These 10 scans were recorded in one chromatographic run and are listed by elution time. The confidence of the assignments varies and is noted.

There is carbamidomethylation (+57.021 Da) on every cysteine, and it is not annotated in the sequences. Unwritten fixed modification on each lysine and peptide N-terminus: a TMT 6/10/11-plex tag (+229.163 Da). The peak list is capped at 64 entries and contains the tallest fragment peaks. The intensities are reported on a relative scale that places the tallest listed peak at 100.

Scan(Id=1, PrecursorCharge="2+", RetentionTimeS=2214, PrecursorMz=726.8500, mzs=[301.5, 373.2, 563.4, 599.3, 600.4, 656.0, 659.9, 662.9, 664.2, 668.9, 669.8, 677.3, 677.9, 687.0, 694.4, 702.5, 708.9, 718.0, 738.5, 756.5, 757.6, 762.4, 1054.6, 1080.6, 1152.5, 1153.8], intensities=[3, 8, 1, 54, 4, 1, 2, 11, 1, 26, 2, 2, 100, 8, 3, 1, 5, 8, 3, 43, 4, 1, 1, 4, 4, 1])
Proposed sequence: APSTST(+79.97)PEPTR
Confidence in the match: likely
Lower-ranked matches: APSTS(+79.97)TPEPTR (long shot); APS(+79.97)TSTPEPTR (long shot); APST(+79.97)STPEPTR (long shot)
What each peak is (first sequence): 373.2 (y3), 599.3 (y5), 1152.5 (y10), 1080.6 (b8), 762.4 (y6-18), 1054.6 (y10-98), 756.5 (b6-98), 677.9 (parent-98^2), 718.0 (parent-18^2), 600.4 (y5 13C), 757.6 (b6-98 13C)

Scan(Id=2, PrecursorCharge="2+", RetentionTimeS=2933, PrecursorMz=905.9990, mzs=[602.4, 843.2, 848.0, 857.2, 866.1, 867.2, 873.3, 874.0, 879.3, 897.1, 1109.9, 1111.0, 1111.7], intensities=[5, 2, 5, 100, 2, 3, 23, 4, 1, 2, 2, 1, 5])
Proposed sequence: SPAEAKS(+79.97)PEK
Confidence in the match: toss-up
Lower-ranked matches: S(+79.97)PAEAKSPEK (long shot)
What each peak is (first sequence): 602.4 (y3), 1111.7 (b7-98), 857.2 (parent-98^2)

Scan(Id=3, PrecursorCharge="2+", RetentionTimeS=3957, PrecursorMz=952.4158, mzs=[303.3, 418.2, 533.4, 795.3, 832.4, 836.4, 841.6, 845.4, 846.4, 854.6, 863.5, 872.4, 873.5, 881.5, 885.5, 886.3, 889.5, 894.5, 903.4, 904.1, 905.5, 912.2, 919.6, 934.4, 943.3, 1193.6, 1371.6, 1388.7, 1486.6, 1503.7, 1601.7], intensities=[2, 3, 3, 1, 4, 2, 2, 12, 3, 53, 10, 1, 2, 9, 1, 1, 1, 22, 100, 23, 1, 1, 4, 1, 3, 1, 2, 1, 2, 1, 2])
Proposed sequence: KS(+79.97)STS(+79.97)FDDDAGR
Confidence in the match: long shot
Lower-ranked matches: KSS(+79.97)TS(+79.97)FDDDAGR (long shot); KS(+79.97)ST(+79.97)SFDDDAGR (long shot); KSS(+79.97)T(+79.97)SFDDDAGR (long shot)
What each peak is (first sequence): 303.3 (y3), 418.2 (y4), 533.4 (y5), 1371.6 (b7), 1486.6 (b8), 1601.7 (b9), 1388.7 (b8-98), 1503.7 (b9-98), 903.4 (parent-98^2), 943.3 (parent-18^2)

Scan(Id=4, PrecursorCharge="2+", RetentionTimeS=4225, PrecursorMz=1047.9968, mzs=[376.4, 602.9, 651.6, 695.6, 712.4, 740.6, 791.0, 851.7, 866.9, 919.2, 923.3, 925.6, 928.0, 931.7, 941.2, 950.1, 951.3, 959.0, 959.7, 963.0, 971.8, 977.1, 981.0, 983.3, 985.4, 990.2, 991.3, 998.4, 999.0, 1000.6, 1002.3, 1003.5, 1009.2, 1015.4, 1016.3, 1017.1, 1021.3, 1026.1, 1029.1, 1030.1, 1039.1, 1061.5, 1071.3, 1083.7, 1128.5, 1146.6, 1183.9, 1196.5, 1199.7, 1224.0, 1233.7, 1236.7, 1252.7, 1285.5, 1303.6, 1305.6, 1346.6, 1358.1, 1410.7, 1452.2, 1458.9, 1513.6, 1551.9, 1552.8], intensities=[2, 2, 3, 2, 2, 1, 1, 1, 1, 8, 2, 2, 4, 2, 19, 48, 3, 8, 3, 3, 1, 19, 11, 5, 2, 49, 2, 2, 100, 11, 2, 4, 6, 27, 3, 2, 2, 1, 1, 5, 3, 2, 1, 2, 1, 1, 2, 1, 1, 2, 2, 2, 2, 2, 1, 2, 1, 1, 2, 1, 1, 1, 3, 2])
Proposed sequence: ISQHGGS(+79.97)S(+79.97)TSLSSTK
Confidence in the match: long shot
Lower-ranked matches: ISQHGGS(+79.97)ST(+79.97)SLSSTK (long shot); IS(+79.97)QHGGS(+79.97)STSLSSTK (long shot); ISQHGGSS(+79.97)T(+79.97)SLSSTK (long shot)
What each peak is (first sequence): 651.6 (y4), 1146.6 (b9-98), 1233.7 (b10-98), 1346.6 (b11-98), 999.0 (parent-98^2), 1039.1 (parent-18^2)

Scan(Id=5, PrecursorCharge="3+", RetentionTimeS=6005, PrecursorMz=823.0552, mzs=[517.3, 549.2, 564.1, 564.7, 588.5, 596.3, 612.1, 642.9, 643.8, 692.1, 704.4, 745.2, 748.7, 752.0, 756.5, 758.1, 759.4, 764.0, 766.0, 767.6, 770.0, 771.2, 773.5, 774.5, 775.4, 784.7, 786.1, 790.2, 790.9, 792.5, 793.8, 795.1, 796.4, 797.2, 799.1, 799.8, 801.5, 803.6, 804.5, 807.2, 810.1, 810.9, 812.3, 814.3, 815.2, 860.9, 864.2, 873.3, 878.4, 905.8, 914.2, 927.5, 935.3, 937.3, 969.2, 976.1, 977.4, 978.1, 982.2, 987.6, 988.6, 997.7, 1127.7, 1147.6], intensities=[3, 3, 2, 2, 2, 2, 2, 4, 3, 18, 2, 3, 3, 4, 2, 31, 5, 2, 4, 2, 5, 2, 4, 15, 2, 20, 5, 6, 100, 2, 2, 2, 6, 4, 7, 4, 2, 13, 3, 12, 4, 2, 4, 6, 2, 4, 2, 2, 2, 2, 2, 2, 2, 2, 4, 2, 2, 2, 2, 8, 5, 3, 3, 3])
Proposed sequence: DGDSGSLGS(+79.97)PSAS(+79.97)RESLVK
Confidence in the match: long shot
Lower-ranked matches: DGDSGSLGS(+79.97)PSASRES(+79.97)LVK (long shot); DGDSGSLGS(+79.97)PS(+79.97)ASRESLVK (long shot)
What each peak is (first sequence): 588.5 (y3), 1127.7 (y7), 692.1 (y10^2), 803.6 (y12^2), 517.3 (b3), 997.7 (b18-98^2), 790.9 (parent-98^3)

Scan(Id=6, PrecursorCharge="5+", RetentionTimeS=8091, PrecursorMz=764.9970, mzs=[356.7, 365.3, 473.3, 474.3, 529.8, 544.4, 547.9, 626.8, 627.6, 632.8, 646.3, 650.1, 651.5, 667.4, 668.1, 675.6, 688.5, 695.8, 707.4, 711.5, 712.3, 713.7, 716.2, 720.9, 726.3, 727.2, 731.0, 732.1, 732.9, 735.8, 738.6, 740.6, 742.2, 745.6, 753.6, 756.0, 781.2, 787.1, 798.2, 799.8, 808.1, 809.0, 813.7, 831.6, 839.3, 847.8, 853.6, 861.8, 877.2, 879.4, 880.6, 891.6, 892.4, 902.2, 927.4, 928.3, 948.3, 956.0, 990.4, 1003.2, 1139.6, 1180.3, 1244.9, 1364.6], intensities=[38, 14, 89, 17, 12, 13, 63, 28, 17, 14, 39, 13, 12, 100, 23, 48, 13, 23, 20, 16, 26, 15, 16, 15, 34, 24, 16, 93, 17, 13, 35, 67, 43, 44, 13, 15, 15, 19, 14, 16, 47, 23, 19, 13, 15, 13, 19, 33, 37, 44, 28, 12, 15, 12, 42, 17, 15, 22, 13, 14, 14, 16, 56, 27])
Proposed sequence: LPEDDEPPARPPAPAGAS(+79.97)PLAEPAAPPSTPAAPK
Confidence in the match: very likely
What each peak is: 473.3 (y2), 544.4 (y3), 712.3 (y5), 356.7 (y5^2), 813.7 (y6), 547.9 (y9^2), 667.4 (y12^2), 732.1 (y13^2), 1139.6 (y22^2), 877.2 (y25^3), 675.6 (b10^2), 808.1 (b13^2), 1180.3 (b21^2), 1244.9 (b22^2), 1364.6 (b25^2), 990.4 (b18-98^2), 956.0 (y17^2 or b17^2), 745.6 (parent-98^5), 474.3 (y2 13C)

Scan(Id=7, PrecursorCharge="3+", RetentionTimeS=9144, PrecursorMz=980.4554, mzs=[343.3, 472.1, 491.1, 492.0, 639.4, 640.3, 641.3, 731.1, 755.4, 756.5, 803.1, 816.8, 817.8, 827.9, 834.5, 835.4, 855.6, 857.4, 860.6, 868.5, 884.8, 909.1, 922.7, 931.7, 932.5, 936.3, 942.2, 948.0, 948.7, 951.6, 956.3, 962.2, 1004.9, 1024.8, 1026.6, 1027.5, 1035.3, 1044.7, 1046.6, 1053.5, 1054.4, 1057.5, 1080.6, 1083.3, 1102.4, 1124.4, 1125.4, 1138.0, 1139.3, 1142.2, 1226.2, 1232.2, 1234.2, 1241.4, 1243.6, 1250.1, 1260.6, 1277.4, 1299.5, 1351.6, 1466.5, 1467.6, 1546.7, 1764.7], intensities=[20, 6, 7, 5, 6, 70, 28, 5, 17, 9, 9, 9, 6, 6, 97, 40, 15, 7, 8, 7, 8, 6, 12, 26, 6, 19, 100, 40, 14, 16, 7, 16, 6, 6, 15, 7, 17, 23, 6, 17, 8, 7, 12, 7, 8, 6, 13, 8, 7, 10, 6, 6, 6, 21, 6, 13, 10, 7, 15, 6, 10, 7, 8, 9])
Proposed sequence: GAIYSIPISEDGGGGSST(+79.97)PEDPAEAPR
Confidence in the match: likely
Lower-ranked matches: GAIYSIPISEDGGGGSS(+79.97)TPEDPAEAPR (long shot); GAIYSIPISEDGGGGS(+79.97)STPEDPAEAPR (long shot)
What each peak is (first sequence): 343.3 (y3), 640.3 (y6), 755.4 (y7), 948.7 (y19^2), 1053.5 (y21^2), 834.5 (b6), 1044.7 (b8), 1299.5 (b24^2), 956.3 (y20-98^2), 1026.6 (b8-18), 1250.1 (b24-98^2), 948.0 (parent-98^3), 641.3 (y6 13C), 756.5 (y7 13C), 835.4 (b6 13C), 1027.5 (b8-18 13C)

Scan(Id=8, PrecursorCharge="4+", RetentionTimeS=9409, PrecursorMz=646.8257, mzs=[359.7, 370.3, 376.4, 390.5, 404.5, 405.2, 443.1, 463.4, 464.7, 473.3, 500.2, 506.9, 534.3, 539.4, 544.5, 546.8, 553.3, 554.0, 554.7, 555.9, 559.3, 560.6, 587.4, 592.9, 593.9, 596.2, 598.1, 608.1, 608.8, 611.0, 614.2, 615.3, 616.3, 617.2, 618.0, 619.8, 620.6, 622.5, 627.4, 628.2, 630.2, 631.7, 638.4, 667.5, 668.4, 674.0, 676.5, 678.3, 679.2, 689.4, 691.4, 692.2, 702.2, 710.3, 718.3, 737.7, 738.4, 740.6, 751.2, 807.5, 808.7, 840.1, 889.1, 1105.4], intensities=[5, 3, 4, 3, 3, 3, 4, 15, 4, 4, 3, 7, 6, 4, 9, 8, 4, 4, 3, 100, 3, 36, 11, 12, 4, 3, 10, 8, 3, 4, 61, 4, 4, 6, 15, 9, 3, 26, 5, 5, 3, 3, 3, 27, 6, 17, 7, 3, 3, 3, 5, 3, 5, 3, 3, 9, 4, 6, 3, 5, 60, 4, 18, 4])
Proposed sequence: SNS(+79.97)PLPSIQLQPQS(+79.97)PSASK
Confidence in the match: likely
Lower-ranked matches: S(+79.97)NSPLPSIQLQPQS(+79.97)PSASK (long shot)
What each peak is (first sequence): 376.4 (y1), 463.4 (y2), 534.3 (y3), 718.3 (y5), 555.9 (y8^2), 619.8 (y9^2), 676.5 (y10^2), 740.6 (y11^2), 889.1 (y14^2), 598.1 (b3), 674.0 (b10^2), 627.4 (y10-98^2), 710.3 (b5-98), 807.5 (b6-98), 737.7 (b12-98^2 or b11^2), 622.5 (parent-98^4)

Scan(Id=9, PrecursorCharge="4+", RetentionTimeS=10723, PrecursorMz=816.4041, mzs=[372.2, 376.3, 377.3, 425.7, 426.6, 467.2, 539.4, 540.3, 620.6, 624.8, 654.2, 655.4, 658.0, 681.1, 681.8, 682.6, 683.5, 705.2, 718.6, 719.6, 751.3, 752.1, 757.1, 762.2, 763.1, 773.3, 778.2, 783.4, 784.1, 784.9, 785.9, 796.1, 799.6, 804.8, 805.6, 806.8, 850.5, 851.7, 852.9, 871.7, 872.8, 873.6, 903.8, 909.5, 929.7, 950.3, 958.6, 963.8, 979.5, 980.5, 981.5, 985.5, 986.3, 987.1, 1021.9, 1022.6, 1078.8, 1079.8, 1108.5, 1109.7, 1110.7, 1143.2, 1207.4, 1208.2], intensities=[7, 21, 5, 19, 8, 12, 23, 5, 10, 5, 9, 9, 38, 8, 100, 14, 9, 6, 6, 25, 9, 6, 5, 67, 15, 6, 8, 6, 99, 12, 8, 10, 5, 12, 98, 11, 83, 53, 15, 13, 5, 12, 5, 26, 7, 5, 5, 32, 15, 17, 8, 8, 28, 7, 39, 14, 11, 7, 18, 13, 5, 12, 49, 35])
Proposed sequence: EHSNEHVTES(+79.97)VADLLALEEPVDYK
Confidence in the match: long shot
Lower-ranked matches: EHSNEHVT(+79.97)ESVADLLALEEPVDYK (long shot); EHS(+79.97)NEHVTESVADLLALEEPVDYK (long shot)
What each peak is (first sequence): 376.3 (y1), 539.4 (y2), 850.5 (y5), 979.5 (y6), 1108.5 (y7), 929.7 (b14^2), 658.0 (b15^3), 1021.9 (b16^2), 762.2 (b18^3), 1207.4 (b19^2), 681.8 (b10-98^2 or b16^3), 986.3 (y15^2 or b15^2), 540.3 (y2 13C), 851.7 (y5 13C)

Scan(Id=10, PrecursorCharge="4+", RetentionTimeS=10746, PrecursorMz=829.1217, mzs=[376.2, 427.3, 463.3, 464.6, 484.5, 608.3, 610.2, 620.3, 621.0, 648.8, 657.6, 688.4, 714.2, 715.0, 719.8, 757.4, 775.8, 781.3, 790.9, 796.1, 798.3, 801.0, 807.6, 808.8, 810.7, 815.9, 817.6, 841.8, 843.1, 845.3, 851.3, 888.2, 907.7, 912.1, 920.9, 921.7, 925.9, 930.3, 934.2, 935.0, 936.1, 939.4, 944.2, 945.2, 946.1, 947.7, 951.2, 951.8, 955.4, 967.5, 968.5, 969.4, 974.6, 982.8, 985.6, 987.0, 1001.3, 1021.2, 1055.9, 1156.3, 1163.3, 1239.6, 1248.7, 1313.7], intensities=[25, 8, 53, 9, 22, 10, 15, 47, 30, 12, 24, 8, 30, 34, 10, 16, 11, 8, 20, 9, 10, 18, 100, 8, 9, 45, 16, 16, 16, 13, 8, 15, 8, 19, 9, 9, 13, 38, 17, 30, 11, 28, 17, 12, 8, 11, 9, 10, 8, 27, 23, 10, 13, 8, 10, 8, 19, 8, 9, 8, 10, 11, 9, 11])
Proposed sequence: TSQQNVSNASEGS(+79.97)TWNPFDDDNFSK
Confidence in the match: long shot
Lower-ranked matches: TS(+79.97)QQNVSNASEGSTWNPFDDDNFSK (long shot); T(+79.97)SQQNVSNASEGSTWNPFDDDNFSK (long shot); TSQQNVSNASEGST(+79.97)WNPFDDDNFSK (long shot)
What each peak is (first sequence): 376.2 (y1), 463.3 (y2), 610.2 (y3), 1313.7 (y9), 714.2 (y10^2), 807.6 (y11^2), 974.6 (b7), 851.3 (b14^2), 944.2 (b15^2), 985.6 (y15-98^2), 935.0 (b15-18^2)

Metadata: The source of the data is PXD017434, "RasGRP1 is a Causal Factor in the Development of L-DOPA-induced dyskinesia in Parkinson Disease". The sample originates from Mus musculus. Sample conditions: material: striatum; treatment: L-DOPA; extract: phosphopeptide enrichment (Fe-NTA). Proteolytic enzyme: trypsin. The mass spectrometer used was Orbitrap Fusion, with CID as the fragmentation method. Low-resolution MS/MS; allow 0.5 m/z on fragment masses.